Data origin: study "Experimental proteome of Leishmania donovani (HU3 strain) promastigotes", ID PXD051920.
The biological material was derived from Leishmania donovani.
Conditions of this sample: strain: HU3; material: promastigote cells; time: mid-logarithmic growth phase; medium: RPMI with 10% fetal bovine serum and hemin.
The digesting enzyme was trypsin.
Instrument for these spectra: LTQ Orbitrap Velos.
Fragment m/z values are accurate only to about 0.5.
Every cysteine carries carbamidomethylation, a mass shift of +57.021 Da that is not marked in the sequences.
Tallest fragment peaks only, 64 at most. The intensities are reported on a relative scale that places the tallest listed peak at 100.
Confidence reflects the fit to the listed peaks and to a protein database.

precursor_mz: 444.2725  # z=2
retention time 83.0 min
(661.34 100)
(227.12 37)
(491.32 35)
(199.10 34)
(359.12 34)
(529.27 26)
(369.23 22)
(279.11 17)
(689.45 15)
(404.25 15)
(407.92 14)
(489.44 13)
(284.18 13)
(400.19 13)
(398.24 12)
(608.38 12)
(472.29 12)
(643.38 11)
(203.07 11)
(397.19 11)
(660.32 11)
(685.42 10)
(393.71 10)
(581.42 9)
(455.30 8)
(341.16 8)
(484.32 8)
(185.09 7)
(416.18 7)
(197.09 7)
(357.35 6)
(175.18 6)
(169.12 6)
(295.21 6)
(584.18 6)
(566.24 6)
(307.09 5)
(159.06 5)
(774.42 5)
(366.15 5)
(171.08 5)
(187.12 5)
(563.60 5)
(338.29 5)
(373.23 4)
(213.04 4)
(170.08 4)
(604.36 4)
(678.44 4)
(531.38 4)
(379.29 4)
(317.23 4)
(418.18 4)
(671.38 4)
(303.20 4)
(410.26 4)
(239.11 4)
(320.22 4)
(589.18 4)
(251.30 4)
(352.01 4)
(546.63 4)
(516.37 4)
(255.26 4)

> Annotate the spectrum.
175.18: y1; 199.10: a2; 203.07: y4^2; 227.12: b2; 284.18: b3; 303.20: y3; 369.23: a4; 379.29: b4-H2O; 397.19: b4; 404.25: y4; 484.32: b5; 491.32: y5; 604.36: y6; 643.38: y7-H2O; 661.34: y7; 685.42: a8; 774.42: y8

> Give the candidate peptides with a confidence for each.
#1 LLGLSTGAR | 0.99

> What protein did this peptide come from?
Vesicle-fusing ATPase (CGC20_31675, A0A504XRH1), residues 74 to 82 (other genes whose proteins hold it: 1).

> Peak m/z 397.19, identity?
The signal at m/z 397.19 corresponds to b4, namely the first 4 residues (LLGL), charge 1+.